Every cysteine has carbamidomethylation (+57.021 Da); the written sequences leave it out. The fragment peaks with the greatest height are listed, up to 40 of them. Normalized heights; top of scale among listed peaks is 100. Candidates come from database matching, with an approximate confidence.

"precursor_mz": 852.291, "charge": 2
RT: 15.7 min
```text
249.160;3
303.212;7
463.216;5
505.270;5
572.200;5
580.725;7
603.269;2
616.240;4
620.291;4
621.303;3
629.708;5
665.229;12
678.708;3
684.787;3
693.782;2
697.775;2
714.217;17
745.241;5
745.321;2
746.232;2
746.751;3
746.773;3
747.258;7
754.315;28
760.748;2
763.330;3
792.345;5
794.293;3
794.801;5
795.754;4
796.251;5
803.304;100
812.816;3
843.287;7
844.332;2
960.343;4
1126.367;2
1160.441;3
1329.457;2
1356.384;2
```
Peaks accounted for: 303.212 = y2 | 505.270 = y4 | 620.291 = y5 | 792.345 = y7 | 1356.384 = y11 | 714.217 = y12^2 | 795.754 = y13^2 | 463.216 = b4 | 745.241 = b6 | 603.269 = y5-17 | 572.200 = y10-98^2 | 629.708 = y11-98^2 | 1329.457 = y12-98 | 665.229 = y12-98^2 | 249.160 = a2 | 803.304 = precursor-98^2 | 843.287 = precursor-18^2 | 796.251 = y13^2 iso1
Candidate: LYADS(+79.97)DS(+79.97)GDDSDKR
Match confidence: high
Modified residues: phosphorylation on S5 and phosphorylation on S7
Formula: C61H96N18O35P2
Monoisotopic mass: 1702.5761 Da
Matched intensity: 67%
Backbone bonds with an ion: 9 of 13
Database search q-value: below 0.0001
Organism: Homo sapiens
Precursor neutral mass: 1702.567 Da
Stretches of unproven order: S5-D6, G8-D9, S11-D12, K13-R14

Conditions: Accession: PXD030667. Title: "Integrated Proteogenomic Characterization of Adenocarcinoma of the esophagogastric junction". Material from Homo sapiens was analysed. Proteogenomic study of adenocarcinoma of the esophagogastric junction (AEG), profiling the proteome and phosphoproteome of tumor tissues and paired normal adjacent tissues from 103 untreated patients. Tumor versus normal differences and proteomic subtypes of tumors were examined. Proteins were subjected to digestion with trypsin. For these measurements the instrument was autoflex.